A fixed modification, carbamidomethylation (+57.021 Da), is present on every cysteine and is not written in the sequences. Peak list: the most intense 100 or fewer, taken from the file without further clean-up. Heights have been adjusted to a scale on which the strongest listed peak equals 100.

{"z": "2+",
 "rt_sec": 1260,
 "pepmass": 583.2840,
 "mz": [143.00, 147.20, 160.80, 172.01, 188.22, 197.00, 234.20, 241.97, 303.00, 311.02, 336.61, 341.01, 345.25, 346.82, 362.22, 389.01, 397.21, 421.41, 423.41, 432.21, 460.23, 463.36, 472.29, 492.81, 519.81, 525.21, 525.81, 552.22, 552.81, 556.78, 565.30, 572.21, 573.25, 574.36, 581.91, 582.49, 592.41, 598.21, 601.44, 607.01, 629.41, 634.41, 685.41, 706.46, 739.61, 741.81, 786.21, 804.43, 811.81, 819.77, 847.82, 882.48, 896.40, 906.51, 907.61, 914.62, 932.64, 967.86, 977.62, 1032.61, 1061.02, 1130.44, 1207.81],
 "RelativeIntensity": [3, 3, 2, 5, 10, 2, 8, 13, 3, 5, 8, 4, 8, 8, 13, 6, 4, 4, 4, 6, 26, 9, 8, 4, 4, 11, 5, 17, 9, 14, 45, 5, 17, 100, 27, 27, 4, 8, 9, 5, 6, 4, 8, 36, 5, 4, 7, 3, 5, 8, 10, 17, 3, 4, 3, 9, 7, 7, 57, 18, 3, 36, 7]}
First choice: TSASLNETQSK (prob. 99%)
PTMs: none
Molecular formula: C46H80N14O21
Calculated mass: 1164.5622 Da
Precursor mass error: -7.5 ppm
Bond coverage: 9 of 10
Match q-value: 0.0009
Protein: Uncharacterized protein (dnl_04450, A0A975B3R0)
Residues: 55-65
Observed mass: 1164.553 Da
Peak assignments:
y9	977.62
y6	706.46
b5	460.23
y3	362.22
y4	463.36
b9-H2O	914.62
y7	819.77
y2	234.20
b7-H2O	685.41
b9	932.64
y5	592.41
y8	906.51
b8	804.43
y1	147.20

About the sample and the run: The analysed material came from Desulfonema limicola str. Jadebusen. Conditions of this sample: strain: Jadebusen; material: cells; extract: whole-cell urea/thiourea lysate, tryptic in-solution digest (shotgun). Protease: trypsin. The data come from Bruker Daltonics amaZon series. Fragment masses are of low resolution, good to about 0.5 m/z.